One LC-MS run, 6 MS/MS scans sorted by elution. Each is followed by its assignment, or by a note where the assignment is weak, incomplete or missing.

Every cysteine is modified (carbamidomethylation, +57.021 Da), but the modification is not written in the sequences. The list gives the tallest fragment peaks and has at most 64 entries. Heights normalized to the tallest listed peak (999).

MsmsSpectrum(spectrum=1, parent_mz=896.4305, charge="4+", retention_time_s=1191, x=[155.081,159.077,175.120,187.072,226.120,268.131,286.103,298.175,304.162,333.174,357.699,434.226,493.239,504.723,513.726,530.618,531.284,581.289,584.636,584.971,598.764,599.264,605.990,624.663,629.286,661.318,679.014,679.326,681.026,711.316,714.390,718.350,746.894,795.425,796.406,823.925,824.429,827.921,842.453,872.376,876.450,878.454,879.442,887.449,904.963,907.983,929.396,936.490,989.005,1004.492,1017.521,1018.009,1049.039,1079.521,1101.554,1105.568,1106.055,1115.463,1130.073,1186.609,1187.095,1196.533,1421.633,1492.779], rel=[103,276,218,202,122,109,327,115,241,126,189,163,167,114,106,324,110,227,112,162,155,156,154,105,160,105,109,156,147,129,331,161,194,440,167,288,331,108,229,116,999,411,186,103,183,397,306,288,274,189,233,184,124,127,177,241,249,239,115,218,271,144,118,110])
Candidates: unidentified

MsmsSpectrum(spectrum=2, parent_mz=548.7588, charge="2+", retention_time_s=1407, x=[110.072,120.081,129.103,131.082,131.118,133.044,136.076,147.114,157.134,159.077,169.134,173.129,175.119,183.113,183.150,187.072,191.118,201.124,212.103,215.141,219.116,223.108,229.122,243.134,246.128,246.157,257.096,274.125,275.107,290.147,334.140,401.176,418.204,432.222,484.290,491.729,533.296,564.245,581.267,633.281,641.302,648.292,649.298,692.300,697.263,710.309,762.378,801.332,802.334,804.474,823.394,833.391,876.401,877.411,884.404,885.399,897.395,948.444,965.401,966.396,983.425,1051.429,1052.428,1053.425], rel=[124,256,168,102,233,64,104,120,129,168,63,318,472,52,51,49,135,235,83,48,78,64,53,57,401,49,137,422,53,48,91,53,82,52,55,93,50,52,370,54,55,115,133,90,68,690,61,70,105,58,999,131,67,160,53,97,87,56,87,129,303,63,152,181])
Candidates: {"LCIEYQDR": "99%"}
Backbone bonds with an ion: 7 of 7
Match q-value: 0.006
Matched peaks:
ion	m/z
y1	175.119
y2	290.147
y3	418.204
y4	581.267
y5	710.309
y6	823.394
y7	983.425
b2	274.125
y3-17	401.176
y4-17	564.245
y5-18	692.300
y7-17	966.396
a2	246.128
internal-IE-28	215.141
internal-IE	243.134
C(cam) immonium	133.044
Y immonium	136.076

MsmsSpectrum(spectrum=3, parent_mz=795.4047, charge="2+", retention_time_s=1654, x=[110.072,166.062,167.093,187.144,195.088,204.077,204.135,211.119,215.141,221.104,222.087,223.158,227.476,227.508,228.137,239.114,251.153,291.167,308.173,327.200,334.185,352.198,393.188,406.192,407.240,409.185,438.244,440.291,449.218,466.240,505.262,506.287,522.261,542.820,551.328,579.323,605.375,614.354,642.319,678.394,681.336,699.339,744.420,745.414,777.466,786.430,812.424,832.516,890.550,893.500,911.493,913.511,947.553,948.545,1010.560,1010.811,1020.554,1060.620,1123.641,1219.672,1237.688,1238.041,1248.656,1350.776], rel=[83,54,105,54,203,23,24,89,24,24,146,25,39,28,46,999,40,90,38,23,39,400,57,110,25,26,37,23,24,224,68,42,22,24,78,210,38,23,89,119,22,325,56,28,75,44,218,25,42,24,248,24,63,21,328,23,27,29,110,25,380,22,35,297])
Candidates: no peptide assigned

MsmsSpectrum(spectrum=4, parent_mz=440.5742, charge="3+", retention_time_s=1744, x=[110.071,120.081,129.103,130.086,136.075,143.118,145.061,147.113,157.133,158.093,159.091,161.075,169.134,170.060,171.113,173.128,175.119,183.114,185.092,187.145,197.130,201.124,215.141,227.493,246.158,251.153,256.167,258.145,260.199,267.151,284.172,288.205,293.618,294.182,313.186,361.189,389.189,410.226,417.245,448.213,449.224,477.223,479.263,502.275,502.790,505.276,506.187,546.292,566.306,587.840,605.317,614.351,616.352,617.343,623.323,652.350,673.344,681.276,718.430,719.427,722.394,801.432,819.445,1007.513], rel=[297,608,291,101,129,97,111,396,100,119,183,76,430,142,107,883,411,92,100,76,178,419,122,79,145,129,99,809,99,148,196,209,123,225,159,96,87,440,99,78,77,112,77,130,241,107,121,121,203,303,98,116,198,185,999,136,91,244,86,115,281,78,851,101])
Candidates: {"GLAAWVVSNFQK": "65%", "none of these": "35%"}
Matched peaks:
ion	m/z
y1	147.113
y5	623.323
y6	722.394
y8	1007.513
b2	171.113
b4	313.186
y1-18	129.103
y1-17	130.086
y2-17	258.145
y10-18^2	566.306
a2	143.118
internal-LAA	256.167
F immonium	120.081
W immonium	159.091

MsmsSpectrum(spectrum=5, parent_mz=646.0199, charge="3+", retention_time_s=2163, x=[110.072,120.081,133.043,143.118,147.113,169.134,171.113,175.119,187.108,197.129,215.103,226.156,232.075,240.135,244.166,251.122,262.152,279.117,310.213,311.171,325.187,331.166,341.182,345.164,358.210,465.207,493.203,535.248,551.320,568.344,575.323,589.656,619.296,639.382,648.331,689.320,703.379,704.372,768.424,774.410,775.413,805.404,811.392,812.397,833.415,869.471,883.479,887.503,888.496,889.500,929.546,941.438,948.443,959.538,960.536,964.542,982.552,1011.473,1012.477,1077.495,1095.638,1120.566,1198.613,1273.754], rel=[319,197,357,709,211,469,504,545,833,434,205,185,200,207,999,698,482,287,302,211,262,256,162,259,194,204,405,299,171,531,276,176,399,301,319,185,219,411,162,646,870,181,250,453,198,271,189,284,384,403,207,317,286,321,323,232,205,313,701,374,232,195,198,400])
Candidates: unidentified

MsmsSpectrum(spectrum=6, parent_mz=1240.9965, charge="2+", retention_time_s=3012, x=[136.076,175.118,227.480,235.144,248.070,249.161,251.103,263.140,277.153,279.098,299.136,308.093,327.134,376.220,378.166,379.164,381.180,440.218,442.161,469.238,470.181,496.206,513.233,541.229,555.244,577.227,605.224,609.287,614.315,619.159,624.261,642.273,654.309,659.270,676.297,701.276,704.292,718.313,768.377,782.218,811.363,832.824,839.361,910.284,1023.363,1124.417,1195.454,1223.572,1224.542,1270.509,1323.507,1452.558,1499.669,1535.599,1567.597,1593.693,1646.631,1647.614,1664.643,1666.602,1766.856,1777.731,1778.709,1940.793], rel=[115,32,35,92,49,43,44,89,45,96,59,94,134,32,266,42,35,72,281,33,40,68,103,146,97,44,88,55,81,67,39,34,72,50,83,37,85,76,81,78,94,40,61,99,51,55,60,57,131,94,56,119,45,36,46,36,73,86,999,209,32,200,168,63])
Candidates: unidentified

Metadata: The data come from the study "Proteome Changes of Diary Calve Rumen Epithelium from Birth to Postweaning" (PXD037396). Sample source (organism): Bos taurus. The sample: strain: Holstein; material: rumen epithelium. Proteolysis was carried out with trypsin. Instrument and fragmentation method: Q Exactive HF, HCD.